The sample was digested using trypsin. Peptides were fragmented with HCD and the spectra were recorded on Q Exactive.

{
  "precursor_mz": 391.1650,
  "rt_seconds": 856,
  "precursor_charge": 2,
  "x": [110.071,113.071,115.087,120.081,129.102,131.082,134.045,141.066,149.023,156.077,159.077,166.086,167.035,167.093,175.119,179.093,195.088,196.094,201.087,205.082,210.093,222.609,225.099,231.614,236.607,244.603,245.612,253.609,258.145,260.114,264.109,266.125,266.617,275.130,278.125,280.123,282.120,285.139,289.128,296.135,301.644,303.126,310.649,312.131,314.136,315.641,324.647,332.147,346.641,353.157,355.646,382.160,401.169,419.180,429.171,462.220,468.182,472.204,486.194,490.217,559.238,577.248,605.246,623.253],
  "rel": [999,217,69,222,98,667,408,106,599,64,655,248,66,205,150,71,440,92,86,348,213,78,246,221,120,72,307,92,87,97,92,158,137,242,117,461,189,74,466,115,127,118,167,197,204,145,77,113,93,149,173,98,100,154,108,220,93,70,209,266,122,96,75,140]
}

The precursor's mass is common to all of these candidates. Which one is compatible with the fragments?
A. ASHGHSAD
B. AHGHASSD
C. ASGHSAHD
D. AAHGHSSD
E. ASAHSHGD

Option: A; peptide: ASHGHSAD. How many b and y ions does each candidate match? 15 for A, 4 for B, 8 for C, 3 for D and 7 for E.

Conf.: secure, 99%
Peak identities:
110.071 imm(H)
131.082 a2
134.045 y1
141.066 b2-H2O
159.077 b2
167.093 internal HG-CO
195.088 internal HG
205.082 y2
225.099 internal SH
236.607 b5-H2O^2+
245.612 b5^2+
264.109 internal SHG-H2O
278.125 b3-H2O
280.123 b6-H2O^2+
282.120 internal SHG
289.128 b6^2+
296.135 b3
303.126 y6-H2O^2+
312.131 y6^2+
315.641 b7-H2O^2+
324.647 b7^2+
332.147 internal HGH
346.641 y7-H2O^2+
353.157 b4
355.646 y7^2+
382.160 precursor-H2O^2+
419.180 internal SHGH
429.171 y4
462.220 a5
468.182 y5-H2O
472.204 b5-H2O
486.194 y5
490.217 b5
559.238 b6-H2O
577.248 b6
605.246 y6-H2O
623.253 y6